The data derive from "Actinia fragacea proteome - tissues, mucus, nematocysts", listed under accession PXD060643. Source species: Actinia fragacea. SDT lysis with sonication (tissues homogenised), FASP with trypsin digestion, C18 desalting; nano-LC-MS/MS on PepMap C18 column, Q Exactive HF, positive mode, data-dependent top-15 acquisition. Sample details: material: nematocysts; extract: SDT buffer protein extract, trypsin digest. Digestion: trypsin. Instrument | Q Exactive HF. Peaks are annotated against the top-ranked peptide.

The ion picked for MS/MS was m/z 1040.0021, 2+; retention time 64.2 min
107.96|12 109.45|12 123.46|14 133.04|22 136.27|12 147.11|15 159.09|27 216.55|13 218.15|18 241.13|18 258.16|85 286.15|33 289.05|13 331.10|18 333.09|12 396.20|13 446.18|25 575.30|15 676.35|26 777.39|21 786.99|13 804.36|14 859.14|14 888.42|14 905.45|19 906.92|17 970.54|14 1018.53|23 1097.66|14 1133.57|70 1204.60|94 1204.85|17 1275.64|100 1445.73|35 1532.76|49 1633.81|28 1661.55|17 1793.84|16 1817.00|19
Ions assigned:
mz,ion
133.04,immonium C(cam)
147.11,y1
159.09,immonium W
218.15,y2
258.16,a2
286.15,b2
446.18,b3
575.30,y5
676.35,y6
777.39,y7
804.36,b7
888.42,y8-NH3
905.45,y8
1018.53,y9
1133.57,y10
1204.60,y11
1275.64,y12
1445.73,y14
1532.76,y15
1633.81,y16
1793.84,y17
Peptide: WVC[+57.0215]TSGLAADLQTTDEIAK
Certainty: 0.99
Mods: carbamidomethylation on C3
Formula: C89H143N23O32S
Monoisotopic mass: 2077.9990 Da
Bonds covered: 14 of 18
From protein: Urocanate hydratase (LOC116301404, A0A6P8IHL3)
Protein positions: 496-514
Residues the ladder does not order: W1-V2, G6-L7, D15-I17